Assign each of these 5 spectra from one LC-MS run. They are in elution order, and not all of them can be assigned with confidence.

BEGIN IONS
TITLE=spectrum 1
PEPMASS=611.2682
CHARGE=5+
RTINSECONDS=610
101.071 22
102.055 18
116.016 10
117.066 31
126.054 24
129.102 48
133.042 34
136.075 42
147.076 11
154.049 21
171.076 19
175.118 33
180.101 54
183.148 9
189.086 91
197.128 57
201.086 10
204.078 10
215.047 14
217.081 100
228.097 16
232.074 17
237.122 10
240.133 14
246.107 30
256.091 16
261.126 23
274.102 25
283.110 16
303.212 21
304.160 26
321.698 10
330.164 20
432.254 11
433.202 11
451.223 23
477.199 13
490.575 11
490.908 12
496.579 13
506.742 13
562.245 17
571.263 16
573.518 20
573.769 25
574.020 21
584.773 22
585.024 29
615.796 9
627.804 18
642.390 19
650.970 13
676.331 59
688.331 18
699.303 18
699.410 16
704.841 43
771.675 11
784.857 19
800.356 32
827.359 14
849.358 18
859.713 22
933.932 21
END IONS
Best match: SEIM(+15.99)YTDEKQDQC(+57.02)GPLEK(+57.02)QHEEER
P(correct): 0.85
Calculated mass: 3051.3186 Da
Bonds covered: 15 of 23
Source protein: Lipocalin/cytosolic fatty-acid binding domain-containing protein (LOC100050100, A0A9L0RPN5)
Location: 171-194
Order not fixed by the main ion series: S1-E2, Y5-Q12
Annotation: y1+ = 175.12; y2+ = 304.16; y3+ = 433.20; y4+ = 562.25; y5+ = 699.30; y6+ = 827.36; y7++ = 506.74; y8++ = 571.26; y9++ = 627.80; y10++ = 676.33; y10+++ = 451.22; y11++ = 704.84; y12++ = 784.86; b2+ = 217.08; b3+ = 330.16; b4+ = 477.20; a2+ = 189.09; Imm-Q = 101.07; Imm-E = 102.06; Imm-C(cam) = 133.04; Imm-Y = 136.08

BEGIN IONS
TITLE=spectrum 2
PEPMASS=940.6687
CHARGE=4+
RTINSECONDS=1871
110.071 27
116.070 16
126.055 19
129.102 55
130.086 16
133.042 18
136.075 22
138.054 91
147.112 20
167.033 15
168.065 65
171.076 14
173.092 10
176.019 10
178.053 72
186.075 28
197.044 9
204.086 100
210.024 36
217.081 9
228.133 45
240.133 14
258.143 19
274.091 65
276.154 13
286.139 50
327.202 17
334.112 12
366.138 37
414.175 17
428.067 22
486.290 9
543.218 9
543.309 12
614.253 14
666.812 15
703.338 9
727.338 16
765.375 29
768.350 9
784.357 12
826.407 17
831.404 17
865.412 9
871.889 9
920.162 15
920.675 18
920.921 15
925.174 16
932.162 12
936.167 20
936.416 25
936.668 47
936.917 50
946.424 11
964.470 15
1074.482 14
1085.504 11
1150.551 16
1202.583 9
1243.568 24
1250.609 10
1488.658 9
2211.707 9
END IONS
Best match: none found

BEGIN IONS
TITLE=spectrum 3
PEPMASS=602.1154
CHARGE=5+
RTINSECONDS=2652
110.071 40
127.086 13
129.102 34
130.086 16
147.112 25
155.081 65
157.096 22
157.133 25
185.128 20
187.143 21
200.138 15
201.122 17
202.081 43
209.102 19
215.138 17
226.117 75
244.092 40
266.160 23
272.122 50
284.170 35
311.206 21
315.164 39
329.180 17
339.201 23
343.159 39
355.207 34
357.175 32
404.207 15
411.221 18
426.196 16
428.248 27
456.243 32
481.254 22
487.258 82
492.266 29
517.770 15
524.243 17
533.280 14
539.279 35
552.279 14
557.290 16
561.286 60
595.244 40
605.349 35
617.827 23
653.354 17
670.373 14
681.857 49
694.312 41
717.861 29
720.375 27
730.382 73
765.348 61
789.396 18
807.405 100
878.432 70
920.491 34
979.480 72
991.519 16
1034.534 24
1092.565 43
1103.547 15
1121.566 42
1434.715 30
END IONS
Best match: unidentified

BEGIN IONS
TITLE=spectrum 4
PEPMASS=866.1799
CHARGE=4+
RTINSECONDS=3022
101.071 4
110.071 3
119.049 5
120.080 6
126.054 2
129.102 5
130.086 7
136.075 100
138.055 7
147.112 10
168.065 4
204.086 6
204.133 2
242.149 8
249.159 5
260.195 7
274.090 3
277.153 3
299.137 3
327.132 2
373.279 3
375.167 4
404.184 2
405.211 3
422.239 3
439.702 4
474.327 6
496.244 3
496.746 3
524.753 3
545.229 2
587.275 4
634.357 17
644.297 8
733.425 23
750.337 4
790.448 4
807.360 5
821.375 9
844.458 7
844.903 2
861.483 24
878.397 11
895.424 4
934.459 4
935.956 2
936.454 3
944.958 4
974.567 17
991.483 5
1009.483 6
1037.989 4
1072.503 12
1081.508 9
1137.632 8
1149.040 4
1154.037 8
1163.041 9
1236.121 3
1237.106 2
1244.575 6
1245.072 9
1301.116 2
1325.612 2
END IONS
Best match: (+57.02)-RSDEVYALGAFDGLHTVEGSYYLQVC(+57.02)TLLK
P(correct): 0.30
Next best: RSD(+57.02)EVYALGAFDGLHTVEGSYYLQVC(+57.02)TLLK (0.20); RSDE(+57.02)VYALGAFDGLHTVEGSYYLQVC(+57.02)TLLK (0.20)
Annotation, assuming the first: y1+ = 147.11; y2+ = 260.20; y3+ = 373.28; y4+ = 474.33; y5+ = 634.36; y6+ = 733.43; y7+ = 861.48; y8+ = 974.57; y9+ = 1137.63; y22++ = 1236.12; b4+ = 545.23; b5+ = 644.30; b6+ = 807.36; b6++ = 404.18; b7+ = 878.40; b7++ = 439.70; b8+ = 991.48; b8++ = 496.24; b9++ = 524.75; b15++ = 844.90; b16++ = 895.42; b17++ = 944.96; b18++ = 1009.48; b19++ = 1037.99; b20++ = 1081.51; b21++ = 1163.04; b22++ = 1244.58; b23++ = 1301.12; y1-H2O+ = 129.10; y1-NH3+ = 130.09; y7-NH3+ = 844.46; y7-H2O++ = 422.24; b17-H2O++ = 935.96; b17-NH3++ = 936.45; b20-H2O++ = 1072.50; b21-H2O++ = 1154.04; internal LQ = 242.15; internal YL-CO = 249.16; internal YL = 277.15; internal YY-CO = 299.14; internal YY = 327.13; internal C(+57.02)TL = 375.17; internal YLQ = 405.21; Imm-Q = 101.07; Imm-H = 110.07; Imm-F = 120.08; Imm-Y = 136.08; b8++ isotope = 496.75; b22++ isotope = 1245.07

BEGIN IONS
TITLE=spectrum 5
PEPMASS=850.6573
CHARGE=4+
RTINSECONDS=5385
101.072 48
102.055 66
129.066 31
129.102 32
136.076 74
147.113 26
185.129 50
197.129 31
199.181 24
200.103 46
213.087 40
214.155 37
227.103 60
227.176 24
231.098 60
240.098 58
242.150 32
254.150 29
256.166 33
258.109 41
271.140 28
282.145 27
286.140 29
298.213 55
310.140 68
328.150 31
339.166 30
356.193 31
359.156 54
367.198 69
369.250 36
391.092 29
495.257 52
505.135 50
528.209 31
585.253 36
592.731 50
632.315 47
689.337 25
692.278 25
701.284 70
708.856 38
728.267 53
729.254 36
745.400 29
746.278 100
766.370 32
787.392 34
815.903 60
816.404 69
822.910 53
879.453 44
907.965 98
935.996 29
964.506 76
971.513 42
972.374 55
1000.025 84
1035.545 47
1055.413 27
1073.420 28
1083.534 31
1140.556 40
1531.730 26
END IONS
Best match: QLNC(+57.02)DDPETEQAALLAVDYINSH(+57.02)IHQGYK
P(correct): 0.35
Annotation: y1+ = 147.11; y3+ = 367.20; y4+ = 495.26; y5+ = 632.32; y6+ = 745.40; y9+ = 1140.56; y11++ = 708.86; y12+ = 1531.73; y12++ = 766.37; y13++ = 815.90; y15++ = 907.97; y16++ = 964.51; y17++ = 1000.03; y18++ = 1035.55; b2+ = 242.15; b3+ = 356.19; b6+ = 746.28; b8+ = 972.37; b9+ = 1073.42; y1-H2O+ = 129.10; b3-NH3+ = 339.17; b6-H2O+ = 728.27; b6-NH3+ = 729.25; b9-H2O+ = 1055.41; a1+ = 101.07; a2+ = 214.16; internal AL = 185.13; internal LL-CO = 199.18; internal QA = 200.10; internal DP = 213.09; internal PE = 227.10; internal LL = 227.18; internal ET = 231.10; internal EQ-H2O = 240.10; internal AAL = 256.17; internal EQ = 258.11; internal QAA = 271.14; internal AVD = 286.14; internal ALL = 298.21; internal PET-H2O = 310.14; internal PET = 328.15; internal TEQ = 359.16; internal AALL = 369.25; internal C(+57.02)DD = 391.09; internal NC(+57.02)DD = 505.14; internal PETEQ = 585.25; Imm-E = 102.06; Imm-Y = 136.08; y13++ isotope = 816.40

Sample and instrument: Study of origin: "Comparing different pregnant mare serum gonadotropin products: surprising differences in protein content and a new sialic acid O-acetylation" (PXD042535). The sample originates from Equus caballus. 50 µg of each product digested by modified FASP (3K MWCO filter, DTT reduction, iodoacetamide alkylation) with trypsin or GluC for 16 h, C18 ZipTip desalting; LC-MS/MS on Q Exactive. Sample details: material: pregnant mare serum gonadotropin product; product: company A. Digestion enzyme: trypsin. Instrument used: Q Exactive.